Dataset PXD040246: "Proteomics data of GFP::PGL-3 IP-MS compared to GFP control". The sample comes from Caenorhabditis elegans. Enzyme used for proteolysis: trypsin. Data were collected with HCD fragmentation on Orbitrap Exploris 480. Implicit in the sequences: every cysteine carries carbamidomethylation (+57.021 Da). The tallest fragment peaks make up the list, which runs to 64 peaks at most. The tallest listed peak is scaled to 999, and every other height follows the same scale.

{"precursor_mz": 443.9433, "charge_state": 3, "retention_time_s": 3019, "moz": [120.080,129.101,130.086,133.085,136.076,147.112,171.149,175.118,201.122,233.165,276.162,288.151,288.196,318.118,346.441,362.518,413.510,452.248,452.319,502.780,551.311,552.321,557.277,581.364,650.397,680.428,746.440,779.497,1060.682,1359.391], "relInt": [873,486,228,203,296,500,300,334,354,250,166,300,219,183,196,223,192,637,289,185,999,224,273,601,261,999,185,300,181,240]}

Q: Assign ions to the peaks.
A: 680.428 [b6], 551.311 [y5], 120.080 [immonium F], 452.248 [y4], 581.364 [b5], 147.112 [y1], 129.101 [y1-H2O], 779.497 [b7], 452.319 [b4], 650.397 [y6], 130.086 [y1-NH3], 276.162 [y5++]

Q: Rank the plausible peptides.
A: {"KPIIEVVVGTFK": 0.99}

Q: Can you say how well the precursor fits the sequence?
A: Calc. m/z 443.9429, error +1.0 ppm.